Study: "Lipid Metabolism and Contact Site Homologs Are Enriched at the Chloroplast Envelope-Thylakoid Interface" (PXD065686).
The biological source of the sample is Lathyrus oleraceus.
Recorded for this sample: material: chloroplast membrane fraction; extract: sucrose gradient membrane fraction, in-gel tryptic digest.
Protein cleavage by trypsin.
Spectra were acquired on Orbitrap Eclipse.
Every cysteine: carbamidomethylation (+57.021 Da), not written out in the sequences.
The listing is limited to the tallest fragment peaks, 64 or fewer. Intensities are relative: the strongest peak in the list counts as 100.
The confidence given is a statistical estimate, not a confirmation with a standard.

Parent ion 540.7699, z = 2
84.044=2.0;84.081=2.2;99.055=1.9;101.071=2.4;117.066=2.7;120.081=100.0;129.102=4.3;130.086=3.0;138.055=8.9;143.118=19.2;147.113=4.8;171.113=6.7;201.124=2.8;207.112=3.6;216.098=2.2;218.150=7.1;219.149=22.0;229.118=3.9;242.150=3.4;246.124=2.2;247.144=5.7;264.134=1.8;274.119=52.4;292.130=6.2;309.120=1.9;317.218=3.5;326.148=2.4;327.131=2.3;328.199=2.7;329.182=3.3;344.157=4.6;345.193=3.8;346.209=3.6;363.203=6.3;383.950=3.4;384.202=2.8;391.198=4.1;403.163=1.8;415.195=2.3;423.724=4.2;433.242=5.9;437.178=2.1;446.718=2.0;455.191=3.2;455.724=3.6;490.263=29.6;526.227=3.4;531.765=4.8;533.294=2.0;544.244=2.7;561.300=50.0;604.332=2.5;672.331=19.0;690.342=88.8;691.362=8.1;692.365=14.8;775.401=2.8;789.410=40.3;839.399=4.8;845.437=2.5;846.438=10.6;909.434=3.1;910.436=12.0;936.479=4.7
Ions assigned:
ion	m/z
y1	147.113
y2	218.150
y3	346.209
y4	433.242
y5	490.263
y6	561.300
y7	690.342
y8	789.410
y9	936.479
b3	292.130
b4	391.198
y1-H2O	129.102
y1-NH3	130.086
y2-NH3	201.124
y3-H2O	328.199
y3-NH3	329.182
y7-H2O	672.331
b3-H2O	274.119
a2	117.066
a3	264.134
a4	363.203
p-H2O++	531.765
SQ internal	216.098
FV-CO internal	219.149
VE internal	229.118
FV internal	247.144
AGSQ internal	344.157
imm(E-H2O)	84.044
imm(K-NH3)	84.081
imm(Q)	101.071
imm(F)	120.081
ID: GSFVEAGSQAK
Assignment confidence: near certain
Alternatives: none found
Chemical formula: C46H73N13O17; Precursor mass error: +0.5 ppm; Bond coverage: 9 of 10; Residues whose order the peaks leave open: G1-S2
Likely also present: AVAM(ox)SATDGLK (2+), giving b2 171.113, b3 242.150, y3 317.218, y5 533.294, y6 604.332, y7 691.362, y9 909.434